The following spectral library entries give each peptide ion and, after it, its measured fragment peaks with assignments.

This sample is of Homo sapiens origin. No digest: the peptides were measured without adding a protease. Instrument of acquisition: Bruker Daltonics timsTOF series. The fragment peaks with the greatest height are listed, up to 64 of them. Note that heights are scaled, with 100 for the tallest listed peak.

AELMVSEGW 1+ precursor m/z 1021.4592
301.117 23
314.165 85 <b3>
329.128 23
352.181 21
369.209 24
373.170 20 <internal VSEG>
379.180 23
384.189 22
400.166 41
402.164 24
413.220 45
417.194 25
425.188 22
433.196 22
445.210 100 <b4>
466.207 28
469.216 31
491.224 21
495.216 22
500.245 33
504.175 30
512.231 57
516.273 47
518.216 55
523.226 32
530.233 23
532.242 29
544.276 82 <b5>
546.222 25
547.258 39
555.242 71
558.245 45
563.237 33
577.261 26 <y5>
585.268 38
593.224 31
599.213 21
603.312 24 <a6>
613.312 39 <b6-18>
631.308 30 <b6>
633.271 32
639.312 23
643.261 40
645.321 29
647.273 25
655.261 27
660.286 28
661.365 44
667.309 29
671.330 26
678.287 32
718.281 21
738.290 23
742.338 25 <b7-18>
743.340 42
749.308 31
760.335 47 <b7>
776.380 35
793.368 28
817.378 21 <b8>
986.433 23
1003.472 22 <p-18>
1005.502 46
1023.464 86
Reliability: near certain, 99%

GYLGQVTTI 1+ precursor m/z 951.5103
299.167 19 <internal LGQ>
320.152 11
322.141 12
334.168 17 <b3>
349.147 9
386.200 11 <internal GQVT>
388.220 12
391.193 18 <b4>
397.240 9
398.242 13 <internal LGQV>
403.195 15
408.219 27
410.230 11
415.242 10
417.206 22
431.193 13
433.242 11
445.213 11
455.261 9
462.255 16
469.237 16
471.275 16
474.234 26
477.239 10
487.208 11
489.284 9
491.255 25 <a5>
501.226 17
503.232 18
507.290 16
516.278 16
519.251 46 <b5>
544.278 11
547.285 12
558.249 15
561.300 17
565.307 9
573.299 59
575.275 15
582.319 39
590.324 83 <a6>
600.309 23 <b6-18>
601.291 64 <b6-17>
605.287 10
617.330 10
618.319 100 <b6>
620.312 21
644.319 14
674.348 34
684.335 13
686.306 14
691.369 25 <a7>
701.354 32 <b7-18>
703.348 18
719.369 72 <b7>
731.422 19 <y7>
758.382 10
774.414 10
784.399 10
785.384 22
802.405 50 <b8-18>
820.408 26 <b8>
915.471 29
933.468 17
Reliability: near certain, 99%

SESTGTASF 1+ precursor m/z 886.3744
253.116 14 <y2>
317.139 10 <internal GTAS>
357.136 10
369.123 9
375.144 11 <internal ESTG>
382.177 15
400.175 23
407.183 8 <y4-18>
415.075 7
416.154 11
418.190 10
424.169 7
430.148 13
440.179 13
444.164 10 <b5-18>
451.175 9
458.184 15
464.207 15 <y5-18>
469.183 11
473.197 11
481.000 10
482.217 24 <y5>
487.214 20
497.182 12
500.185 12
505.222 10
509.190 12
511.208 17
518.224 8
527.205 44
535.230 12 <a6>
538.053 8
545.218 38 <b6-18>
547.242 14
551.179 8
553.203 11
563.228 42 <b6>
572.221 12
580.229 36
583.262 19 <y6>
588.251 20
589.240 8
598.238 82
616.254 100 <b7-18>
634.266 70 <b7>
652.287 24 <y7-18>
653.170 8
658.259 12
667.262 12
670.295 44 <y7>
672.280 16
676.277 12
685.266 34
703.289 74 <b8-18>
721.291 41 <b8>
753.288 14
770.286 11
781.312 11 <y8-18>
806.320 7
822.359 7
825.335 16
842.420 18
850.355 35
868.361 92 <p-18>
Reliability: near certain, 99%

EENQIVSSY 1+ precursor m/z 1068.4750
327.150 5
355.120 8
356.180 9
372.145 24 <internal ENQ>
373.141 7 <b3>
390.155 5
427.197 8
455.188 19
465.175 5
466.155 11
472.201 7
474.198 4
477.199 4
483.177 39 <b4-18>
485.225 18 <internal ENQI>
501.187 66 <b4>
507.258 4
534.205 10
552.229 8
555.239 10
567.273 8
568.267 23
569.250 5
578.246 8
579.237 13
584.229 10
585.292 10
586.276 21 <a5>
596.265 33 <b5-18>
597.261 10 <b5-17>
598.248 4
600.253 8
602.281 4
614.275 100 <b5>
651.290 8
656.290 10
668.323 7
671.271 6
675.217 4
678.279 5
683.300 10
685.344 18 <a6>
687.274 5
695.327 32 <b6-18>
696.314 8 <b6-17>
701.318 4
713.341 40 <b6>
722.246 4
749.281 4
753.302 8
755.354 8
765.331 4
766.330 10
771.333 4
772.396 5
775.345 4
782.361 13 <b7-18>
787.335 4
800.373 19 <b7>
841.406 5
852.368 6
869.398 13 <b8-18>
887.398 18 <b8>
1050.470 9 <p-18>
Reliability: near certain, 99%